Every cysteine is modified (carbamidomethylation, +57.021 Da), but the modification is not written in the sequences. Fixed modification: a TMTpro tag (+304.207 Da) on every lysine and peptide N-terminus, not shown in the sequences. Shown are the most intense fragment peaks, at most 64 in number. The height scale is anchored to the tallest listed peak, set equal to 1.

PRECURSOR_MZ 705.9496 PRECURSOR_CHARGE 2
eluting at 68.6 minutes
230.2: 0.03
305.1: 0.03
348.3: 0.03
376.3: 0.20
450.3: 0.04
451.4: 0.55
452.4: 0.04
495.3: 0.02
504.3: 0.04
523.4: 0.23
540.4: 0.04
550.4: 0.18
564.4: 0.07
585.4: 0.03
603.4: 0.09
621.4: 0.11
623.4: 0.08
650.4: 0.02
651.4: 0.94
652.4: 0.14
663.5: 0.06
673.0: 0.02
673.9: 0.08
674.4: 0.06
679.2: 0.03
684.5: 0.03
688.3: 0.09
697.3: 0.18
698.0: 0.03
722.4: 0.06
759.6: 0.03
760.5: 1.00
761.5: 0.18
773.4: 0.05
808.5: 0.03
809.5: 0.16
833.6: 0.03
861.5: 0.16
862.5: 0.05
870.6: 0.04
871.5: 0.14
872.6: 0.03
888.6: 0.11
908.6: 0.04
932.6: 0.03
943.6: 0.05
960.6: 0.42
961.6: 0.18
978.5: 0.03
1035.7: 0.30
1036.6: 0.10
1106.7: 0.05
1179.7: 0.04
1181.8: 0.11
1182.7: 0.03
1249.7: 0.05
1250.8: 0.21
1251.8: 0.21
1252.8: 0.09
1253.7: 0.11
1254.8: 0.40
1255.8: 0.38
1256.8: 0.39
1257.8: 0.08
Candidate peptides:
1) AFQPLVK (high, 99%)
PTMs: only the fixed ones
Molecular formula: C55[13C]14H113N11[15N]4O15
Intensity explained: 62%
Cleavages seen: 6 of 6
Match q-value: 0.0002
Protein match: Deoxyribonuclease-2-alpha (DNASE2, O00115)
Species: Homo sapiens
Peaks accounted for: 348.3 (a1), 376.3 (b1), 451.4 (y1), 452.4 (y1 isotope), 495.3 (a2), 523.4 (b2), 550.4 (y2), 623.4 (a3), 651.4 (b3), 652.4 (b3 isotope), 663.5 (y3), 697.3 (precursor-H2O++), 760.5 (y4), 761.5 (y4 isotope), 833.6 (a5), 861.5 (b5), 862.5 (b5 isotope), 870.6 (y5-H2O), 871.5 (y5-NH3), 872.6 (y5-NH3 isotope), 888.6 (y5), 943.6 (b6-NH3), 960.6 (b6), 961.6 (b6 isotope), 1035.7 (y6), 1036.6 (y6 isotope)

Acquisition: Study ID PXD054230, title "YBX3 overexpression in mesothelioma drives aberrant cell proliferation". Taxonomy: Homo sapiens. OOPS (AGPC phase partition) interfaces and inputs solubilised in RapiGest, reduced, alkylated, trypsin digested, TMTpro labelled, high-pH reverse-phase fractionated; nano-LC C18 on Orbitrap Eclipse, DDA with TMT MS2/MS3. Sample details: material: cultured cells; mixed conditions: mesothelioma patient-derived cell lines 7T, 8T, 13T and healthy primary control cells. Enzyme: trypsin. Precursor fragmentation: CID. MS2 resolution: low (0.5 m/z tolerance).